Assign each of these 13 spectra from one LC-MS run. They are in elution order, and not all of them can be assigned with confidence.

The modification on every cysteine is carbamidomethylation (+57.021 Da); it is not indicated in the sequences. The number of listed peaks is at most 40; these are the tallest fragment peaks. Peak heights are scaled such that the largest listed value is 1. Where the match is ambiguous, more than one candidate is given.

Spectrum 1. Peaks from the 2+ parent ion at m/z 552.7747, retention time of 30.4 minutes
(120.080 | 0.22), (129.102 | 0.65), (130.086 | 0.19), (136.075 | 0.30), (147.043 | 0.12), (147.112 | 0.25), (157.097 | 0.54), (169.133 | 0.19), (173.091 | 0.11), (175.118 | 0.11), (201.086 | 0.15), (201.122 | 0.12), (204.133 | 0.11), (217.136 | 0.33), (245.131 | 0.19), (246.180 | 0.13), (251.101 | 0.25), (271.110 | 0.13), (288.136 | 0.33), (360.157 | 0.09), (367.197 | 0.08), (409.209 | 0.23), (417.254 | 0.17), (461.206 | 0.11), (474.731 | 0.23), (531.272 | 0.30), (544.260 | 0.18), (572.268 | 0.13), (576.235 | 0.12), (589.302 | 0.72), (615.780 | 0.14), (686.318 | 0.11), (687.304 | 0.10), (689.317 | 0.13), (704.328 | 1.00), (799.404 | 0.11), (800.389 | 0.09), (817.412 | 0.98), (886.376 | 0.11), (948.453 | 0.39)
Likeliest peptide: (carb)-LMLDGDRNK, probability 0.99
Modified residues: carbamylation on the N-terminus
Calculated mass: 1103.5393 Da
Backbone bonds with an ion: 6 of 8
Organism: Homo sapiens
Annotation: a1 129.10, y1-NH3 130.09, y1 147.11, b1 157.10, ML-CO internal 217.14, ML internal 245.13, b2 288.14, MLD internal 360.16, y7^2+ 409.21, y3 417.25, y8^2+ 474.73, precursor-NH3^2+ 544.26, y5 589.30, y6-H2O 686.32, y6-NH3 687.30, y6 704.33, y7-H2O 799.40, y7-NH3 800.39, y7 817.41, y8 948.45

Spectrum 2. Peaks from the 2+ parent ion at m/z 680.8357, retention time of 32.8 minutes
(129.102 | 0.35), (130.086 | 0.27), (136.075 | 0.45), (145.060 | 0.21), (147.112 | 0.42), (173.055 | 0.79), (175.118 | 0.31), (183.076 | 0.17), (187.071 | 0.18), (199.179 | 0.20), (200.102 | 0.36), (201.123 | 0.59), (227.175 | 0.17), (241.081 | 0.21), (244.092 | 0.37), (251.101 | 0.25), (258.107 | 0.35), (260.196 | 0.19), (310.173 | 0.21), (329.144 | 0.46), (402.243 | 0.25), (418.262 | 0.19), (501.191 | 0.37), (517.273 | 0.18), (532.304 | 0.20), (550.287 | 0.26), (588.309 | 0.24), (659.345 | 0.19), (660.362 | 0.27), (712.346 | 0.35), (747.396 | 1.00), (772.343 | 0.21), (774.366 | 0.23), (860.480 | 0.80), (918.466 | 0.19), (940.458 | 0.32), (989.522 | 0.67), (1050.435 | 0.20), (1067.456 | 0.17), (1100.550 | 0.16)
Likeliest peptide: (carb)-EAQELSQNSAIK, probability 0.99
Modified residues: carbamylation on the N-terminus
Calculated mass: 1359.6630 Da
Backbone bonds with an ion: 10 of 11
Organism: Homo sapiens
Annotation: y1-H2O 129.10, y1-NH3 130.09, a1 145.06, y1 147.11, b1 173.06, AQ internal 200.10, LS internal 201.12, b2 244.09, QE internal 258.11, y2 260.20, AQE internal 329.14, y4 418.26, b4 501.19, y5 532.30, y10-H2O^2+ 550.29, y6 660.36, y7 747.40, y8 860.48, y9 989.52, y10-NH3 1100.55

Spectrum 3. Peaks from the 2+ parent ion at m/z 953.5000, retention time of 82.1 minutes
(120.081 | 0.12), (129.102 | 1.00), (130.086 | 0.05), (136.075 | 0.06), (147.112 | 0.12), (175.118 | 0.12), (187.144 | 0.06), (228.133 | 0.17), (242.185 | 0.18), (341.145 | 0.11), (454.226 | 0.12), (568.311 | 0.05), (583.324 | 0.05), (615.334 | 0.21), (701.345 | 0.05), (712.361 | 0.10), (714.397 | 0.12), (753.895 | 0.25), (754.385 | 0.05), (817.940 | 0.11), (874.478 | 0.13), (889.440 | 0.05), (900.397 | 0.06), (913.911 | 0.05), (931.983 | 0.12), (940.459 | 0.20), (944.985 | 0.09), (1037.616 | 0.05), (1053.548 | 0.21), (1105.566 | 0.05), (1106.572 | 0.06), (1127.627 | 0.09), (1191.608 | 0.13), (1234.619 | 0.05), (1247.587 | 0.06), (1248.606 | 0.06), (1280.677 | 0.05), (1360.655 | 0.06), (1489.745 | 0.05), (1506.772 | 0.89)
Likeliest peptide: (carb)-DLKPENILLDEEGHIK, probability 0.99
Modified residues: carbamylation on the N-terminus
Calculated mass: 1904.9844 Da
Backbone bonds with an ion: 9 of 15
Annotation: y1-H2O 129.10, y1-NH3 130.09, y1 147.11, NI internal 228.13, y2-H2O 242.19, PEN internal 341.15, PENI internal 454.23, y5 583.32, y6 712.36, y13^2+ 753.90, y14^2+ 817.94, y15^2+ 874.48, y8 940.46, precursor-NH3^2+ 944.99, y9 1053.55, y11 1280.68, y13-NH3 1489.75, y13 1506.77

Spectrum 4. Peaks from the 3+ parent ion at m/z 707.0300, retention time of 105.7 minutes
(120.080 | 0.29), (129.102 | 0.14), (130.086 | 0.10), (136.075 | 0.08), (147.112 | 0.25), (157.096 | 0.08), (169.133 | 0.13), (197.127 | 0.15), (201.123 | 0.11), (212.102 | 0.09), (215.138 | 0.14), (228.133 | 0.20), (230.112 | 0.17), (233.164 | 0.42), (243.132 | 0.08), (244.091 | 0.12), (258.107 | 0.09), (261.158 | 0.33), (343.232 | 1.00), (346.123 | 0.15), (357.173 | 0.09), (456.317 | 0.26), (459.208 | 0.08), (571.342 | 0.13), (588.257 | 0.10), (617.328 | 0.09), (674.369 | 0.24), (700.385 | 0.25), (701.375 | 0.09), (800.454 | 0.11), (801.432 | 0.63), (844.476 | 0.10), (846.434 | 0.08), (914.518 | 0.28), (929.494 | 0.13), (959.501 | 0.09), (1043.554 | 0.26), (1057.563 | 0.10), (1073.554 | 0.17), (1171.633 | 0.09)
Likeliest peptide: LFLNETQTQEITEDIPVK isolated at M+1, probability 0.60; or LFLNETQTQ(deam)EITEDIPVK, probability 0.15; or LFLNETQ(deam)TQEITEDIPVK, probability 0.10
Organism: Homo sapiens
Annotation for the leading candidate: Imm-F 120.08, y1-H2O 129.10, y1-NH3 130.09, y1 147.11, PV-CO internal 169.13, PV internal 197.13, TQ-H2O internal 212.10, IT internal 215.14, LN internal 228.13, TQ internal 230.11, a2 233.16, EI internal 243.13, NE internal 244.09, QE internal 258.11, b2 261.16, y3 343.23, TED internal 346.12, LNE internal 357.17, y4 456.32, ITED internal 459.21, y5 571.34, b5 617.33, y6 700.39, y7 801.43, b7 846.43, y8 914.52, y9 1043.55

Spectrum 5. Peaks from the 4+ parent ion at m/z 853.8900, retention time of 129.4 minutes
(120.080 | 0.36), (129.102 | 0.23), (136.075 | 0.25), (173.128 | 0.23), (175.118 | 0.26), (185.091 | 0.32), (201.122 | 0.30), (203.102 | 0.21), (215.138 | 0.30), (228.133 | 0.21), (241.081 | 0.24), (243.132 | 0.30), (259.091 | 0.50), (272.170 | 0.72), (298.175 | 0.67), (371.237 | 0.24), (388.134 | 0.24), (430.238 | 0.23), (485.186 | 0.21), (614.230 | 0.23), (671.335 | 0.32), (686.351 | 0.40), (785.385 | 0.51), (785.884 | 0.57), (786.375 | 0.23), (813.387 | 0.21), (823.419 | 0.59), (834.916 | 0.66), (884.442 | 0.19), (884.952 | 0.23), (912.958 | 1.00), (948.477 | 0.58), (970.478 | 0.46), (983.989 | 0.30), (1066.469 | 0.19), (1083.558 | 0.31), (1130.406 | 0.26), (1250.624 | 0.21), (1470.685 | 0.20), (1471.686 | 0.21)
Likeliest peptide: TTIPEEEEEEEEAAGVVVEEELFHQQGTPR isolated at M+1, probability 0.90
Modified residues: none
Calculated mass: 3410.5638 Da
Backbone bonds with an ion: 16 of 29
Organism: Homo sapiens
Annotation: Imm-F 120.08, y1 175.12, b2-H2O 185.09, b2 203.10, TI internal 215.14, AGV internal 228.13, EE-H2O internal 241.08, EL internal 243.13, EE internal 259.09, y2 272.17, b3-H2O 298.18, EEE internal 388.13, y4 430.24, PEEE internal 485.19, PEEEE internal 614.23, y11^2+ 671.34, y6 686.35, y13^2+ 785.39, y13^2+ isotope 785.88, y7 823.42, y14^2+ 834.92, y15^2+ 884.44, y16^2+ 912.96, y17^2+ 948.48, y8 970.48, y18^2+ 983.99, y9 1083.56, y12 1470.69, y12 isotope 1471.69

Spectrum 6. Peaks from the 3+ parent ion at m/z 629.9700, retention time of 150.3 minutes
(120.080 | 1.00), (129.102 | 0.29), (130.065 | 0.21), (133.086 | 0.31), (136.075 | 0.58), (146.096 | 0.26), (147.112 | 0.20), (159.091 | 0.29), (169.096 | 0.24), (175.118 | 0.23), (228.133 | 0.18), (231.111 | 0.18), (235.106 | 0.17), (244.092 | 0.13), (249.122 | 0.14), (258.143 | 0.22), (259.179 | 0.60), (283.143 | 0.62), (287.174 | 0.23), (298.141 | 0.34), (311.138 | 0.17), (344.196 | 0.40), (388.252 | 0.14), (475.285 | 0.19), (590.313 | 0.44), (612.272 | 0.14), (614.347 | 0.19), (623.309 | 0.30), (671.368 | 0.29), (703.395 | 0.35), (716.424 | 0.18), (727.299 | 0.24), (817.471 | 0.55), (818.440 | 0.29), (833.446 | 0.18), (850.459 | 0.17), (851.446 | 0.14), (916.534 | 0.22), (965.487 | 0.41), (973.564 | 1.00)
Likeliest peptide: FYPAEWQDFLDSLQK isolated at M+1, probability 0.90
Modified residues: none
Calculated mass: 1885.8887 Da
Backbone bonds with an ion: 8 of 14
Organism: Homo sapiens
Annotation: Imm-F 120.08, y1-H2O 129.10, Imm-Y 136.08, y1 147.11, Imm-W 159.09, y2-NH3 258.14, a2 283.14, PAE internal 298.14, b2 311.14, y3 388.25, y4 475.29, y5 590.31, PAEWQ internal 612.27, y6 703.40, PAEWQD internal 727.30, y7 850.46, y8 965.49

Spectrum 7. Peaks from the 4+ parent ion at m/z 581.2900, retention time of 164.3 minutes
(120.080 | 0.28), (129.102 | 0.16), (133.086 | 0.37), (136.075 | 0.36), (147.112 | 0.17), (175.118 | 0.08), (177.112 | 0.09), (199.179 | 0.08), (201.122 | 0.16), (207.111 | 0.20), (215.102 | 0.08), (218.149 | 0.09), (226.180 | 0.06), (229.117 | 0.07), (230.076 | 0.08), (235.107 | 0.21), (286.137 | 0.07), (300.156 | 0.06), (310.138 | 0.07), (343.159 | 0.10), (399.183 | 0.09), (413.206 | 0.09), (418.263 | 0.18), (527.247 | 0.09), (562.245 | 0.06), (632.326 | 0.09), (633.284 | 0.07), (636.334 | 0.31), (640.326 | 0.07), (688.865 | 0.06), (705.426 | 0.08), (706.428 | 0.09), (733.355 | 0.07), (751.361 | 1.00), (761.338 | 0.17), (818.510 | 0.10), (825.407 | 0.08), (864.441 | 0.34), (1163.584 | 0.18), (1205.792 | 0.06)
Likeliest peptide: YAPTEAQLN(deam)AVDALIDSMSLAK, probability 0.90
Modified residues: deamidation on N9
Calculated mass: 2321.1461 Da
Backbone bonds with an ion: 11 of 21
Organism: Homo sapiens
Annotation: y1-H2O 129.10, Imm-Y 136.08, y1 147.11, y2-NH3 201.12, a2 207.11, VD internal 215.10, y2 218.15, LN(deam) internal 229.12, b2 235.11, N(deam)AV internal 286.14, LN(deam)A internal 300.16, APTE internal 399.18, y4 418.26, b5 562.25, b6 633.28, y6 636.33, PTEAQL internal 640.33, y7-H2O 733.36, y7 751.36, b7 761.34, y8 864.44, y11 1163.58

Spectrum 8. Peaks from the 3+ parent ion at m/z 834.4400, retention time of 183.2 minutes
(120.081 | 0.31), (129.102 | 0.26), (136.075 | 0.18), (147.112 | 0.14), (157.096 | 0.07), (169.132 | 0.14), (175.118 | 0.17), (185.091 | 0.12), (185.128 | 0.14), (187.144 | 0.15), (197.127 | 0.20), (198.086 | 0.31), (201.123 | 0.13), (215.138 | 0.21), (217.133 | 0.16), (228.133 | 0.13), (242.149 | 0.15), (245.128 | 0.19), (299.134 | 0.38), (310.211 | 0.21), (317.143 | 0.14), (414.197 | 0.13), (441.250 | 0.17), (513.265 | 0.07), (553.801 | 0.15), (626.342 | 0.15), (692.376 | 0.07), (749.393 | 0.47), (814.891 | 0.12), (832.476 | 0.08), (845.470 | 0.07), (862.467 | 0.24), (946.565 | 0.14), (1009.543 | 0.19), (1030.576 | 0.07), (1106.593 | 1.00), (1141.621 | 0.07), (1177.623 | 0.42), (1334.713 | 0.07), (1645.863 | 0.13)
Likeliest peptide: (carb)-ATTPVIMVGPGTGVAPFIGFIQER, probability 0.99
Modified residues: carbamylation on the N-terminus
Calculated mass: 2500.3148 Da
Backbone bonds with an ion: 12 of 23
Organism: Homo sapiens
Annotation: Imm-F 120.08, VG-CO internal 129.10, VG internal 157.10, PV-CO internal 169.13, y1 175.12, PV internal 197.13, b2-H2O 198.09, PF-CO internal 217.13, GVA internal 228.13, IQ internal 242.15, PF internal 245.13, b3-H2O 299.13, PVI internal 310.21, b3 317.14, b4 414.20, PVIM internal 441.25, b5 513.27, y9^2+ 553.80, b6 626.34, y5 692.38, y6 749.39, y7 862.47, y8 1009.54, y9 1106.59, y10 1177.62, y16 1645.86

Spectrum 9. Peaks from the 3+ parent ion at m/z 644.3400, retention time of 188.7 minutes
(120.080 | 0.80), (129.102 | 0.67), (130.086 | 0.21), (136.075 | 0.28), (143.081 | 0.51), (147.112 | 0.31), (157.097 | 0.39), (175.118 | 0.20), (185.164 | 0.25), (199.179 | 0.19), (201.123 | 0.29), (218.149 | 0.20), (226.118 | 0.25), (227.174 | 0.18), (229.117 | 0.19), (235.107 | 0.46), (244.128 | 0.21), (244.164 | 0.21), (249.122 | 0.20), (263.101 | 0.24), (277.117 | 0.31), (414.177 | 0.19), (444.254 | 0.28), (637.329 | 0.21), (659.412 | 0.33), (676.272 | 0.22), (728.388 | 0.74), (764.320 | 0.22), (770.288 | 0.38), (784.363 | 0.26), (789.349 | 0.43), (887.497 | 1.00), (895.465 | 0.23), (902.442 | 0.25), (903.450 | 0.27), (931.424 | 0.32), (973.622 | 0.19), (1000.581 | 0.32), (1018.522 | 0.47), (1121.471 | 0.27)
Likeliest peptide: (carb)-VLDFEHFLPMLQTVAK, probability 0.90
Modified residues: carbamylation on the N-terminus
Calculated mass: 1930.0023 Da
Backbone bonds with an ion: 7 of 15
Organism: Homo sapiens
Annotation: Imm-F 120.08, y1-H2O 129.10, y1-NH3 130.09, b1 143.08, y1 147.11, y2-NH3 201.12, y2 218.15, FEH internal 414.18, y8^2+ 444.25, y6 659.41, b6 784.36, y8 887.50, b7 931.42, y9 1000.58

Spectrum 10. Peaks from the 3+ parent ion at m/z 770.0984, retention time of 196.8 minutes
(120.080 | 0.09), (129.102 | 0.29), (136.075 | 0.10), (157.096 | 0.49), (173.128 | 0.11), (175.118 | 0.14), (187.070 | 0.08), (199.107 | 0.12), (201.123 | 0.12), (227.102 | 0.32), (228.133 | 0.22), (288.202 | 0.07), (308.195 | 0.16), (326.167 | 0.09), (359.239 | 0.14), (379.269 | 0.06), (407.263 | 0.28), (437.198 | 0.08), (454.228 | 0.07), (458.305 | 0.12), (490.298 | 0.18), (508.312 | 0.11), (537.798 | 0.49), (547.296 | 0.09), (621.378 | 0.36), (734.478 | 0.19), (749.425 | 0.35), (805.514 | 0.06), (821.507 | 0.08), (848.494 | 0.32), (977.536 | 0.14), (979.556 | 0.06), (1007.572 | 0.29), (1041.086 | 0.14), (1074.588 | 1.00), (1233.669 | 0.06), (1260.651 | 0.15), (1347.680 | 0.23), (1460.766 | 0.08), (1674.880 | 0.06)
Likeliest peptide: (carb)-LAPPLVTLLSGEPEVQYVALR, probability 0.99
Modified residues: carbamylation on the N-terminus
Calculated mass: 2307.2838 Da
Backbone bonds with an ion: 13 of 20
Organism: Homo sapiens
Annotation: a1 129.10, Imm-Y 136.08, b1 157.10, VT-CO internal 173.13, y1 175.12, GE internal 187.07, EP-CO internal 199.11, VT internal 201.12, EP internal 227.10, b2 228.13, y2 288.20, PPL internal 308.20, PEV internal 326.17, y3 359.24, PPLV internal 407.26, PEVQ internal 454.23, y4 458.31, PPLVT internal 508.31, y9^2+ 537.80, y6 749.43, y7 848.49, y8 977.54, y19^2+ 1041.09, y9 1074.59, y11 1260.65, y12 1347.68, y13 1460.77

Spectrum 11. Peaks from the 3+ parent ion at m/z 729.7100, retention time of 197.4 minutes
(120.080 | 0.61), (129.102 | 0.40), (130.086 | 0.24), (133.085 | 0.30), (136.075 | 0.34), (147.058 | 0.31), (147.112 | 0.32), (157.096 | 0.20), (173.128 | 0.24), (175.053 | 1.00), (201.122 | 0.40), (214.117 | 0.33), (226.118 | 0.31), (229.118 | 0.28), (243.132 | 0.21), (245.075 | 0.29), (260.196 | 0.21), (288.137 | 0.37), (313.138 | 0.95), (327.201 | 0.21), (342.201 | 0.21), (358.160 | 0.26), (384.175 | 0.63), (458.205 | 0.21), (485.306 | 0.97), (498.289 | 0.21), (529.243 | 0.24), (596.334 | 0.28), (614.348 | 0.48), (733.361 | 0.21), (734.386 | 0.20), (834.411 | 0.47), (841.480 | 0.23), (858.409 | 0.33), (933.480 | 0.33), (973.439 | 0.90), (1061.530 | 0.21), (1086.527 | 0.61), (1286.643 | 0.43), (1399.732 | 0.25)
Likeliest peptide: (carb)-MITSAAGIISLLDEDEPQLK, probability 0.99
Modified residues: carbamylation on the N-terminus
Calculated mass: 2186.1141 Da
Backbone bonds with an ion: 11 of 19
Organism: Homo sapiens
Annotation: y1-H2O 129.10, y1-NH3 130.09, a1 147.06, y1 147.11, IS-CO internal 173.13, b1 175.05, IS internal 201.12, PQ internal 226.12, LD internal 229.12, DE internal 245.08, y2 260.20, b2 288.14, LLD internal 342.20, LDE internal 358.16, b4-H2O 458.21, y4 485.31, b5-H2O 529.24, y5-H2O 596.33, y5 614.35, y7 858.41, y8 973.44, y9 1086.53, y11 1286.64, y12 1399.73

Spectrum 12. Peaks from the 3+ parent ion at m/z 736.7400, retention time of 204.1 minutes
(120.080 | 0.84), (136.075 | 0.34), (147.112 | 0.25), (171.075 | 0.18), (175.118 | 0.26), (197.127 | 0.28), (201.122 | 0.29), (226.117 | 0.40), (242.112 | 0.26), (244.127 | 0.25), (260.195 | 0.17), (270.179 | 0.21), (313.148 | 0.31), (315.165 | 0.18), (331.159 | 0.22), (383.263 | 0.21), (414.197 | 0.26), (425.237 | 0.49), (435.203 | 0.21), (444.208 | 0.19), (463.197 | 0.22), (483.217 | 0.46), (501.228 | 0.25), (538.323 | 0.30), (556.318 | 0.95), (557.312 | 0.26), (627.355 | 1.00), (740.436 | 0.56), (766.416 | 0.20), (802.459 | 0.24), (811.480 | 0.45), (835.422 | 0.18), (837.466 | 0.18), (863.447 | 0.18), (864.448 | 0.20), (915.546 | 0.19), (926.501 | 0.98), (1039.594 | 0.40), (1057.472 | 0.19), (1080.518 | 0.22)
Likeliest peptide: (carb)-SISTSLPVLDLIDAIAPNAVR, probability 0.90
Modified residues: carbamylation on the N-terminus
Calculated mass: 2207.2161 Da
Backbone bonds with an ion: 9 of 20
Organism: Homo sapiens
Annotation: y1 175.12, PV internal 197.13, IS internal 201.12, b2-H2O 226.12, b2 244.13, b3-H2O 313.15, b3 331.16, b4-H2O 414.20, PVLD internal 425.24, b5-H2O 501.23, PVLDL internal 538.32, y5 556.32, y6 627.36, y7 740.44, y8 811.48, y9 926.50, y10 1039.59

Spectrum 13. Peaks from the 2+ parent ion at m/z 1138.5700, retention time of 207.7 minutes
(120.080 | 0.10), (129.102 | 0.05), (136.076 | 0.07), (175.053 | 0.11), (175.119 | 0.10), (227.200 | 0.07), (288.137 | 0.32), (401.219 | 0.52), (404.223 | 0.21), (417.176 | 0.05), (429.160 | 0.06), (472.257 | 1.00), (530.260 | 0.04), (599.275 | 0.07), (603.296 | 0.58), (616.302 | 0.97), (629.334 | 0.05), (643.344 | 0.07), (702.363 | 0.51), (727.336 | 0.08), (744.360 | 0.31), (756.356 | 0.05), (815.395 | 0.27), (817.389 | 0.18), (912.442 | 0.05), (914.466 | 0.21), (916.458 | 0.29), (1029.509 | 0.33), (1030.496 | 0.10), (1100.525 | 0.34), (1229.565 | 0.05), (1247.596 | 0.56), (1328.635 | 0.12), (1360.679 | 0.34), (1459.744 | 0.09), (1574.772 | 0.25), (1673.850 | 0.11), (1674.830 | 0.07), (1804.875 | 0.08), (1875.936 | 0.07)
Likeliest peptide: (carb)-MLIAMVDVIFADVAQPDQTR, probability 0.99
Modified residues: carbamylation on the N-terminus
Calculated mass: 2275.1341 Da
Backbone bonds with an ion: 16 of 19
Organism: Homo sapiens
Annotation: Imm-F 120.08, b1 175.05, y1 175.12, b2 288.14, b3 401.22, y3 404.22, AMVD internal 417.18, b4 472.26, y5-NH3 599.28, b5 603.30, y5 616.30, b6 702.36, y6-NH3 727.34, y6 744.36, y7 815.40, b7 817.39, y8 914.47, b8 916.46, y10 1100.53, y11 1247.60, y12 1360.68, y13 1459.74, y14 1574.77, y15 1673.85, y16 1804.88

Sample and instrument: Sampled organism(s): Homo sapiens. The sample: run type: fraction series; strain: HEK293; material: cells; dose: 1 mg peptide; fraction: 01. Proteolysis was carried out with trypsin. The peptide ions were fragmented by HCD.